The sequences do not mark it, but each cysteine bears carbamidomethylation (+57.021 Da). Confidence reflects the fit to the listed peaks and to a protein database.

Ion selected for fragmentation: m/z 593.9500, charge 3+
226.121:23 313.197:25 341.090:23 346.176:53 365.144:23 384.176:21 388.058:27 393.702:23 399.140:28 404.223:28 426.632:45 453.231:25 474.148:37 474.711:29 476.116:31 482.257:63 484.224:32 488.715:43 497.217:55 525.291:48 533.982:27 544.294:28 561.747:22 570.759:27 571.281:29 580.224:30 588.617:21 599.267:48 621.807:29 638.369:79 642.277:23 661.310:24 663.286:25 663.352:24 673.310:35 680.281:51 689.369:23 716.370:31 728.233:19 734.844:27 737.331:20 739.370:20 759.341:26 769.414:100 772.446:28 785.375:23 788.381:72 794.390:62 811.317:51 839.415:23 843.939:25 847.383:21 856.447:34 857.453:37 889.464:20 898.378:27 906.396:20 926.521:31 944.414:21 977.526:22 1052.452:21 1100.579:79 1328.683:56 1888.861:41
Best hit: EGHMPQLMSMIHVNR (fairly confident, 90%)
Mass error: -5.4 ppm
Explained intensity: 29%
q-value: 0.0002
Protein's organism: Mus musculus
Measured neutral mass: 1778.828 Da
Stretches of unproven order: E1-M4, P5-Q6, L7-M8, H12-R15
Fragment assignments:
m/z 525.291: y4+
m/z 638.369: y5+
m/z 769.414: y6+
m/z 856.447: y7+
m/z 1100.579: y9+
m/z 663.352: y11++
m/z 680.281: b6+
m/z 839.415: y7-NH3+
m/z 788.381: y13-H2O++
m/z 906.396: b8-H2O+
m/z 497.217: b9-H2O++
m/z 737.331: b13-H2O++
m/z 857.453: y7+ isotope

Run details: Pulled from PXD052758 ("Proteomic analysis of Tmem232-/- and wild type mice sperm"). The sample analysed here came from Mus musculus. The sample: material: sperm from caudal epididymis; time: 8 weeks old; multiplexed genotypes: Tmem232 knockout and wild type. Proteolytic enzyme: trypsin. Acquisition was done on timsTOF Pro. Peaks come from MaxQuant's processed lists, in which most multiply charged fragments are given as 1+.